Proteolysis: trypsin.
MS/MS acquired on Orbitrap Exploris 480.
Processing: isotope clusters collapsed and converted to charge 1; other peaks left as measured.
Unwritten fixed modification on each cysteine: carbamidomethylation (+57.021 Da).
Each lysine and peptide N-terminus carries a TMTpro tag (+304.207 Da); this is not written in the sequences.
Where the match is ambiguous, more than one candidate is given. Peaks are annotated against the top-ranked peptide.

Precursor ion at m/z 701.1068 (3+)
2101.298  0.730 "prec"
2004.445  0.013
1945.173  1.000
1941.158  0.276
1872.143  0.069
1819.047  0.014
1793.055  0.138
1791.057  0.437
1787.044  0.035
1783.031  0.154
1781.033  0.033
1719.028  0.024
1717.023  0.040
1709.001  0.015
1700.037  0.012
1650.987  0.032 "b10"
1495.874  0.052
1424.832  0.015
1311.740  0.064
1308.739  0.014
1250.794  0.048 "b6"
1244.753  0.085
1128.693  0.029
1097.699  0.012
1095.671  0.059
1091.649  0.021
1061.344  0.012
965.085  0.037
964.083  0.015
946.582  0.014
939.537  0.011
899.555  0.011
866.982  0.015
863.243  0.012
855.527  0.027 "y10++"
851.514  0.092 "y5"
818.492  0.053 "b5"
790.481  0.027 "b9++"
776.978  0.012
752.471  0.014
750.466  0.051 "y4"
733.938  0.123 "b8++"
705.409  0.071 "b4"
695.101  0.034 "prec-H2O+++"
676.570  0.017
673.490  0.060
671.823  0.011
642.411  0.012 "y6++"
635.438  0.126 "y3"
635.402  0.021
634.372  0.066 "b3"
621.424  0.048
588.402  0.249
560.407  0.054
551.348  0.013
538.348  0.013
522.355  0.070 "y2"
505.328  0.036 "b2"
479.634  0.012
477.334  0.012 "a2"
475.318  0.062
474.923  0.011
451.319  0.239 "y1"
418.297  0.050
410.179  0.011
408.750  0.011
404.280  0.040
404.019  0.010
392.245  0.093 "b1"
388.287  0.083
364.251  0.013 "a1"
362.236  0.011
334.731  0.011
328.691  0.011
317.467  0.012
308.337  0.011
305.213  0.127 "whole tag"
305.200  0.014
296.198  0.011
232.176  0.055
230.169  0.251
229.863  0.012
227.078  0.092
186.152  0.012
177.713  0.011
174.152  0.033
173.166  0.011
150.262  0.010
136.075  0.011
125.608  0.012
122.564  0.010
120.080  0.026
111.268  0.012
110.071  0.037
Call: SIEALKTDLAK
Conf.: secure, 99%
Formula: C76[13C]21H168N16[15N]6O27
Bond coverage: 10 of 10
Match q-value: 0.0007
Neutral mass: 2100.299 Da
Order not fixed by the main ion series: none